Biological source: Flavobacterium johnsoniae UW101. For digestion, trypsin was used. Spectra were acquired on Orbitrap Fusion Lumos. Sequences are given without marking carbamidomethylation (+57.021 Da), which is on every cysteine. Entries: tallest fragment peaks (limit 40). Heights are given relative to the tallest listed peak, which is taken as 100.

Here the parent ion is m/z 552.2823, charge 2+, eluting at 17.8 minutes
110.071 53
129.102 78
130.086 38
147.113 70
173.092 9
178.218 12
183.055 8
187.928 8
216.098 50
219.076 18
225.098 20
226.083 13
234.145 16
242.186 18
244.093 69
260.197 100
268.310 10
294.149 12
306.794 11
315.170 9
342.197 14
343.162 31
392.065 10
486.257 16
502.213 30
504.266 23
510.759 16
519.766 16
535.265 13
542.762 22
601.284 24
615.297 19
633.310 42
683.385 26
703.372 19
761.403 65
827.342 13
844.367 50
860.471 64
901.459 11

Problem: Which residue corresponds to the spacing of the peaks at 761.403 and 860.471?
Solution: The gap amounts to 99.068; the matching residue is valine (V) at residue mass 99.068.

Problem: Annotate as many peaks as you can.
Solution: 147.113 = y1; 260.197 = y2; 504.266 = y4; 633.310 = y5; 761.403 = y6; 860.471 = y7; 244.093 = b2; 343.162 = b3; 844.367 = b7; 129.102 = y1-H2O; 130.086 = y1-NH3; 242.186 = y2-H2O; 486.257 = y4-H2O; 615.297 = y5-H2O; 226.083 = b2-H2O; 827.342 = b7-NH3; 216.098 = a2; 502.213 = internal KEED

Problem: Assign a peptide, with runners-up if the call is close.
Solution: {"NEVKEEDLK": "99%"}

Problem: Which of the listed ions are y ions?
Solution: y1, y2, y4, y5, y6 and y7.

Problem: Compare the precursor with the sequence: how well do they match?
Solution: -0.5 ppm, based on a calculated m/z of 552.2826.

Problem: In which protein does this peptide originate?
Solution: ATPase/kinase involved in NAD metabolism-like protein (Fjoh_1586, A5FJJ4), residues 520 to 528.

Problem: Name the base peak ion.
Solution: The peak at m/z 260.197 is the ion y2, which here means the last 2 residues (LK), charge 1+.